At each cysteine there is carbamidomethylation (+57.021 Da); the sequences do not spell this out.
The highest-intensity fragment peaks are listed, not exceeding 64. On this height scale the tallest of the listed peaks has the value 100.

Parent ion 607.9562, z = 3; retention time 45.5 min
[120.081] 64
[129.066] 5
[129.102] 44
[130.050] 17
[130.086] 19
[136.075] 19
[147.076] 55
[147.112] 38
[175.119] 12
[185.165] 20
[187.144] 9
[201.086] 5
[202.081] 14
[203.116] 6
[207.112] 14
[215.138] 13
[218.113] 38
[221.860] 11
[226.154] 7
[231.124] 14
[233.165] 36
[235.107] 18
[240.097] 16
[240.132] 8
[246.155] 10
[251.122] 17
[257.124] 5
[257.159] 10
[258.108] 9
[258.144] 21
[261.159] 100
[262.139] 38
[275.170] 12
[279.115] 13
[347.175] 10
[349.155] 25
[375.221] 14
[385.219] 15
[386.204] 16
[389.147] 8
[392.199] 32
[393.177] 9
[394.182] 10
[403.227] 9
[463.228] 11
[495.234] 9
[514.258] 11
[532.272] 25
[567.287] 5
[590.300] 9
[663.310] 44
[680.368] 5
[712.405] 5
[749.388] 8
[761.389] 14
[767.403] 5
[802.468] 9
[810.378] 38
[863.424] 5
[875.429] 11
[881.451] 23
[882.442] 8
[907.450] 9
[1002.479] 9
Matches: {"KHAETLSNMFMEQQK": 0.99}
Modifications: none | Elemental formula: C77H124N22O25S2 | Theoretical neutral mass: 1820.8549 Da | Intensity explained: 37% | Backbone bonds with an ion: 10 of 14 | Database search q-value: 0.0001 | Order taken from the database: K1-T5
Fragment annotation: 120.081 = Imm-F, 129.102 = y1-H2O, 130.086 = y1-NH3, 147.112 = y1, 257.159 = y2-H2O, 258.144 = y2-NH3, 275.170 = y2, 385.219 = y3-H2O, 386.204 = y3-NH3, 389.147 = internal MEQ, 403.227 = y3, 514.258 = y4-H2O, 532.272 = y4, 567.287 = b5, 663.310 = y5, 680.368 = b6, 749.388 = b7-H2O, 767.403 = b7, 810.378 = y6, 863.424 = b8-H2O, 881.451 = b8

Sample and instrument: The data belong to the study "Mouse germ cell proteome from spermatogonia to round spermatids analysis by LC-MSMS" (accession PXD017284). Species: Mus musculus. Experimental condition: material: male germ cells; fraction: fraction 3. Proteins were subjected to digestion with trypsin. Spectra from Q Exactive HF, fragmentation method HCD.